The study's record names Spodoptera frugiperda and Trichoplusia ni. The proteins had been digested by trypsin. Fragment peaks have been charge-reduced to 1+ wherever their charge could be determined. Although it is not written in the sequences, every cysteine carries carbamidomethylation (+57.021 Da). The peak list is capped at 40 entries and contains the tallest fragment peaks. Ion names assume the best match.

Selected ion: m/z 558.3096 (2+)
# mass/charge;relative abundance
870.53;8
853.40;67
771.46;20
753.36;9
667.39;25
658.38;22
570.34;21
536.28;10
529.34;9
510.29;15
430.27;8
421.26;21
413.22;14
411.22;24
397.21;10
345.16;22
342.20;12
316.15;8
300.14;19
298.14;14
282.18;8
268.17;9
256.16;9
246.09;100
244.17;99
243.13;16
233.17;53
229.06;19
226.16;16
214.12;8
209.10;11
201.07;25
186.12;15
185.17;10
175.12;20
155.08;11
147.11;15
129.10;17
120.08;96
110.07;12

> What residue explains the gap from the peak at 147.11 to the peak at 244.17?
The two peaks differ by 97.06; this matches proline (P), residue mass 97.05.

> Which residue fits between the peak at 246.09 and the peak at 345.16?
The spacing comes out at 99.07. That corresponds to valine (V), residue mass 99.07.

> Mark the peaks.
246.09 is b2 | 244.17 is y2 | 658.38 is y6 | 345.16 is b3 | 771.46 is y7 | 229.06 is b2-NH3 | 129.10 is y1-H2O | 226.16 is y2-H2O | 147.11 is y1 | 342.20 is int. VIE | 256.16 is y5-H2O++ | 529.34 is y5 | 430.27 is y4 | 870.53 is y8

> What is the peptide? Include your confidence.
MNVIEVSVPK
Assignment confidence: 99%

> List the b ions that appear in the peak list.
b2 and b3.

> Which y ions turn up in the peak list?
y1, y2, y4, y5, y6, y7 and y8.

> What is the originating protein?
Tudor and KH domain-containing protein homolog isoform X1 (LOC118271802, A0A9R0EUJ3, Spodoptera frugiperda), residues 44 to 53 (shared; other genes: 1).